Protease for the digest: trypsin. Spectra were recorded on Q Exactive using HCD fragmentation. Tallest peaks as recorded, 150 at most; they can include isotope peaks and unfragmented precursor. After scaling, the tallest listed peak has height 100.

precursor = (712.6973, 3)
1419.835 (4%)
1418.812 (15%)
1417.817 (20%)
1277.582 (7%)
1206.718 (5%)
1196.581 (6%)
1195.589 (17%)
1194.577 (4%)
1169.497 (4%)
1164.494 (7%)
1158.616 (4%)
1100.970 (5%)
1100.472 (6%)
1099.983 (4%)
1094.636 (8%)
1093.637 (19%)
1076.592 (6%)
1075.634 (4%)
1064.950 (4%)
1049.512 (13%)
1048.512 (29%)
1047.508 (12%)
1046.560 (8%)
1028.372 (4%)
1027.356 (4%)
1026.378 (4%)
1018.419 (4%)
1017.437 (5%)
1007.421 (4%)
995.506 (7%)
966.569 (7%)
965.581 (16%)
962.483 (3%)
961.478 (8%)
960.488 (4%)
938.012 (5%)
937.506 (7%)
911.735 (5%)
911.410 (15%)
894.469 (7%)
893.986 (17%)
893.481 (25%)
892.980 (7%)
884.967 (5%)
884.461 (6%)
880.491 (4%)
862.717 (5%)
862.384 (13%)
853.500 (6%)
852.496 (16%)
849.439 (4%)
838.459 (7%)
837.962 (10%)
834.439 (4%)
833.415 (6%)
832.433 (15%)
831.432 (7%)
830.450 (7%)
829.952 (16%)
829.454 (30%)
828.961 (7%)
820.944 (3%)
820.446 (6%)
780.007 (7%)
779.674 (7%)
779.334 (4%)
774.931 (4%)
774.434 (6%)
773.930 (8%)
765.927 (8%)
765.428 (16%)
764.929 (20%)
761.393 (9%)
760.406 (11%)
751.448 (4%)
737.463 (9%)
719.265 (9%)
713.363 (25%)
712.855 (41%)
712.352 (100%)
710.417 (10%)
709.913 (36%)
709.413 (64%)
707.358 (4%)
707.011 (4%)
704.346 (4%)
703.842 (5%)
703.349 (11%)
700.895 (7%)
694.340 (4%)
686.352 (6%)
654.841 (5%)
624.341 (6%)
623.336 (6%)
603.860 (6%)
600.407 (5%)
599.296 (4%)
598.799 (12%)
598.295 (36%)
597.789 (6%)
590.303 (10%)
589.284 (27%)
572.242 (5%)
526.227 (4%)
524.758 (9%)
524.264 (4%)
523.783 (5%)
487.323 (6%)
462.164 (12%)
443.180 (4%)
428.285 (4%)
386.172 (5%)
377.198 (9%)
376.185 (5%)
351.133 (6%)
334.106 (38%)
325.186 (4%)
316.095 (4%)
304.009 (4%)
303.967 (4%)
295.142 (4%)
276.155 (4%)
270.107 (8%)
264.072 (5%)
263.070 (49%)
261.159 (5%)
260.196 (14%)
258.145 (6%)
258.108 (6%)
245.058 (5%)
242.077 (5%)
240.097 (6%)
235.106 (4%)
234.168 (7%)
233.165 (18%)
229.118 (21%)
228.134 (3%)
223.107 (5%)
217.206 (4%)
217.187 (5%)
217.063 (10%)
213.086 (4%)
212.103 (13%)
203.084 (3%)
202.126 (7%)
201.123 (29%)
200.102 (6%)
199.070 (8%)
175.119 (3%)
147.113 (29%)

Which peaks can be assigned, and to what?
y1 (147.113), y2 (260.196), y4 (487.323), y5 (600.407), y6 (737.463), y7 (852.496), y8 (965.581), y9 (1093.637), y10 (1206.718), y10²⁺ (603.860), y12 (1417.817), y12²⁺ (709.413), y13²⁺ (773.930), y14²⁺ (837.962), y16²⁺ (937.506), b2 (263.070), b3 (334.106), b4 (462.164), b6 (719.265), y9-H2O (1075.634), y12-NH3²⁺ (700.895), y13-H2O²⁺ (764.929), y14-H2O²⁺ (828.961), y14-NH3²⁺ (829.454), y15-H2O²⁺ (892.980), y15-NH3²⁺ (893.481), b2-CH4SO (199.070), b2-H2O (245.058), b3-CH4SO (270.107), b3-H2O (316.095), b5-CH4SO (526.227), p-NH3³⁺ (707.011), AQ internal (200.102), LD-CO internal (201.123), PN internal (212.103), NI internal (228.134), LD internal (229.118), QE-H2O internal (240.097), QE internal (258.108), PNI internal (325.186), LD-CO internal+i (202.126), b2+i (264.072), y12²⁺+i (709.913), y12²⁺+2i (710.417), y13-H2O²⁺+i (765.428), y13-H2O²⁺+2i (765.927), y13²⁺+i (774.434), y13²⁺+2i (774.931), y14-NH3²⁺+i (829.952), y14-NH3²⁺+2i (830.450), y14²⁺+i (838.459), y7+i (853.500), y15-NH3²⁺+i (893.986), y16²⁺+i (938.012), y9+i (1094.636), y12+i (1418.812)

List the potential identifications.
M[+15.9949]DAQQEPNIQLDHLNLLK
Confidence: 99%

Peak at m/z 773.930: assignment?
Identity of m/z 773.930: y13²⁺ - the last 13 residues (EPNIQLDHLNLLK), charge 2+.

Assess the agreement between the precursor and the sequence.
Theory gives m/z 712.6966; the error is then +0.9 ppm.